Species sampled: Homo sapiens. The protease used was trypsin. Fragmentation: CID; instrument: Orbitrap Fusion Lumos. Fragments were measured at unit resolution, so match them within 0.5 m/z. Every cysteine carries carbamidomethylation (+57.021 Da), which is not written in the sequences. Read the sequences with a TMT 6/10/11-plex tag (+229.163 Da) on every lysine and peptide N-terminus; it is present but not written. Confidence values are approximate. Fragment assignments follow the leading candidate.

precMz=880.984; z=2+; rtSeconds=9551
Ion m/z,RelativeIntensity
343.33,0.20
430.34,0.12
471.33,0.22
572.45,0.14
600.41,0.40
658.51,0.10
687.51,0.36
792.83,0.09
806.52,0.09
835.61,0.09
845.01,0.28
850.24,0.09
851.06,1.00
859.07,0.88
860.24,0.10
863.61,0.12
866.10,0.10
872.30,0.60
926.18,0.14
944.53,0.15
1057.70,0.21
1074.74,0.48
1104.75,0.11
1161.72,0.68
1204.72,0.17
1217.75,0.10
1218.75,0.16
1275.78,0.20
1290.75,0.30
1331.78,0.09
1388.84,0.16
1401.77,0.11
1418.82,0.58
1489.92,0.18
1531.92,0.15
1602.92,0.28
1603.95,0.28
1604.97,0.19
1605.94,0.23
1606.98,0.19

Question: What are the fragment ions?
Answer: y10 1161.72; parent-H2O++ 872.30; y12 1418.82; y9 1074.74; b3 600.41; b4 687.51; y11 1290.75; b2 471.33; b7 1057.70; b9 1275.78; b1 343.33; b11 1489.92; b8 1204.72; b10 1388.84; b6 944.53; a3 572.45; y12-NH3 1401.77

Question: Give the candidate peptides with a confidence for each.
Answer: LQESPCIFALTPR
Confidence: very strong, 99%
Competing matches: -

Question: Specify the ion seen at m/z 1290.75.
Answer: That's y11 at m/z 1290.75, in other words the last 11 residues (ESPCIFALTPR), charge 1+.

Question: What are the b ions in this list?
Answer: b1, b2, b3, b4, b6, b7, b8, b9, b10 and b11.

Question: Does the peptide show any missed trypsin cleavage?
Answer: None present.